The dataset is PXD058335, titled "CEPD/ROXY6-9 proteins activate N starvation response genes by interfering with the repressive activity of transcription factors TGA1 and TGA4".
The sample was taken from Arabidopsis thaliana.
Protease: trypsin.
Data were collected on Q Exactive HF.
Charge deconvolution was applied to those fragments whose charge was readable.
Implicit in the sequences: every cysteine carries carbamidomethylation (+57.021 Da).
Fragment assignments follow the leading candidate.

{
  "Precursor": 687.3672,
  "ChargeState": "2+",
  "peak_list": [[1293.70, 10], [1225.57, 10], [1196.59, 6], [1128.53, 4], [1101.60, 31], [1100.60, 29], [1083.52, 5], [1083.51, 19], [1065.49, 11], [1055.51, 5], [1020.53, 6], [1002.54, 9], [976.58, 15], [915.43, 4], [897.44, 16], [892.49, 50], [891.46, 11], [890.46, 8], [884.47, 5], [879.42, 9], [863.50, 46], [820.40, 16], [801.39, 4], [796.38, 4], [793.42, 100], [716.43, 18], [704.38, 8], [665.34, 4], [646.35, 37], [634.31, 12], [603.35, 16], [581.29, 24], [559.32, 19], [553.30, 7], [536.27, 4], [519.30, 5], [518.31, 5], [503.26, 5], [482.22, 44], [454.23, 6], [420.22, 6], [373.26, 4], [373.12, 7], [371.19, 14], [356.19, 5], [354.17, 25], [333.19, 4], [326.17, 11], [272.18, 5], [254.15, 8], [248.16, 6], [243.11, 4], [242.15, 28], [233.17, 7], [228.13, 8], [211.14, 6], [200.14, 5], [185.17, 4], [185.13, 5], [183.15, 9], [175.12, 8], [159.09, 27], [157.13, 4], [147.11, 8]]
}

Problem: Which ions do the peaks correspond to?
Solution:
m/z 175.12: y1
m/z 200.14: int QV-CO
m/z 228.13: int QV
m/z 242.15: int LQ
m/z 326.17: a3
m/z 354.17: b3
m/z 371.19: int ELQ
m/z 373.26: y3
m/z 454.23: a4
m/z 482.22: b4
m/z 553.30: a5
m/z 559.32: y5
m/z 581.29: b5
m/z 646.35: y6
m/z 793.42: y7
m/z 892.49: y8
m/z 1002.54: y9-H2O
m/z 1083.51: b10-NH3

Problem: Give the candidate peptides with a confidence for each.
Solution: (-17.03)-QELQVFSGEVVR [good, 90%]

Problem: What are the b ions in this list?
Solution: b3, b4 and b5.